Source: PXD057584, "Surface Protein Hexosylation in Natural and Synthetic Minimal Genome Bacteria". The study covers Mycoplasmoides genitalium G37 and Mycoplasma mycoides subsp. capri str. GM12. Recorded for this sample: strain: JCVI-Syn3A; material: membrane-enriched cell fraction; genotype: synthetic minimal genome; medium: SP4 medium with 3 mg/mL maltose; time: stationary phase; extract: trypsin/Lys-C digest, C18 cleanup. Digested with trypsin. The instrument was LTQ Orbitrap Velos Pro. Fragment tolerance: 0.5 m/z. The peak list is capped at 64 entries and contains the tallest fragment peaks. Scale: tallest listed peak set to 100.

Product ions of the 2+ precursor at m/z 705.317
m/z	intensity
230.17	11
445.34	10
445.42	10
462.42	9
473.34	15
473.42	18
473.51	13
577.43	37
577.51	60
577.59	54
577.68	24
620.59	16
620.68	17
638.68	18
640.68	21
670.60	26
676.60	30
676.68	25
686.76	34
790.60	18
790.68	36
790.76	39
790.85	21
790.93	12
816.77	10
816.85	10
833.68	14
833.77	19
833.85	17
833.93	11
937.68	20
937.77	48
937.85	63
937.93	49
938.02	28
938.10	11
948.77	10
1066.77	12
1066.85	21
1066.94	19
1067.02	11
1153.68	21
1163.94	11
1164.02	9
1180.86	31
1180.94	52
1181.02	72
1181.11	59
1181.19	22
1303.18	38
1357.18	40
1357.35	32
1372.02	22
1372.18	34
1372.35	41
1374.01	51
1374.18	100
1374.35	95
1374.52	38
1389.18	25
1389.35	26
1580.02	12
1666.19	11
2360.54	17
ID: TQNEFNVDNNSK (probable, 90%)
Modified residues: none
Elemental formula: C57H88N18O24
Matched intensity: 21%
Backbone bonds with an ion: 7 of 11
Peptide ends: one end was not made by the enzyme
Peak identities:
| m/z | ion |
|---|---|
| 230.17 | b2 |
| 445.34 | a4 or y4-NH3 |
| 462.42 | y4 |
| 473.42 | b4 |
| 577.51 | y5 |
| 620.68 | b5 |
| 676.60 | y6 |
| 790.76 | y7 |
| 816.77 | b7-NH3 |
| 833.77 | b7 |
| 937.85 | y8 |
| 948.77 | b8 |
| 1066.85 | y9 |
| 1163.94 | y10-NH3 |
| 1180.94 | y10 |